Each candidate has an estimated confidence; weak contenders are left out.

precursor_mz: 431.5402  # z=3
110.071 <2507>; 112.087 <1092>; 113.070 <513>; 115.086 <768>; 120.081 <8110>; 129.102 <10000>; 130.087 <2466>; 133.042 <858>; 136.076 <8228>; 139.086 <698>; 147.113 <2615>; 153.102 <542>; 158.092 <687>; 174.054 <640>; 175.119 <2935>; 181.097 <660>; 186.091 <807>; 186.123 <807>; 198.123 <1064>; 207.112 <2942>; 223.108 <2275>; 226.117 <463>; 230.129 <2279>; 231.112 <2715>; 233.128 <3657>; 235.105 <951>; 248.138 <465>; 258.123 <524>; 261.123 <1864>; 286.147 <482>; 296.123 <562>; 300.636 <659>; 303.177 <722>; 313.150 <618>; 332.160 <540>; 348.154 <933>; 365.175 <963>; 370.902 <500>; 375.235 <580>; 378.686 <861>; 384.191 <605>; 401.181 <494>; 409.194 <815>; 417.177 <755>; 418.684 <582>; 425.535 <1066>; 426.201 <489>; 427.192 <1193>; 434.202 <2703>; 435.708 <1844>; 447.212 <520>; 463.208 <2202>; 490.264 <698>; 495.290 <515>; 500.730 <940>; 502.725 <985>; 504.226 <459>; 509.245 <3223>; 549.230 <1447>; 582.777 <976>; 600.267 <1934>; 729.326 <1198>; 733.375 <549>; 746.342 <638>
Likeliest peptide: QFFNRHC(cam)QR
How sure: 99%
Mods: carbamidomethylation on C7
Precursor mass error: -0.4 ppm
Bond coverage: 8 of 8
Interpreted peaks: 120.081 Imm-F | 509.245 y7++ | 175.119 y1 | 110.071 Imm-H | 463.208 y3 | 600.267 y4 | 435.708 y6++ | 427.192 y6-NH3++ | 112.087 Imm-R-NH3 | 425.535 precursor-H2O+++ | 582.777 y8++ | 500.730 y7-NH3++ | 378.686 y5++ | 133.042 Imm-C(cam) | 303.177 y2 | 158.092 y1-NH3 | 300.636 y4++ | 258.123 b2-H2O | 286.147 y2-NH3 | 248.138 a2

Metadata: Conditions of this sample: run type: standard. Precursors were fragmented using HCD. Source: synthetic peptides.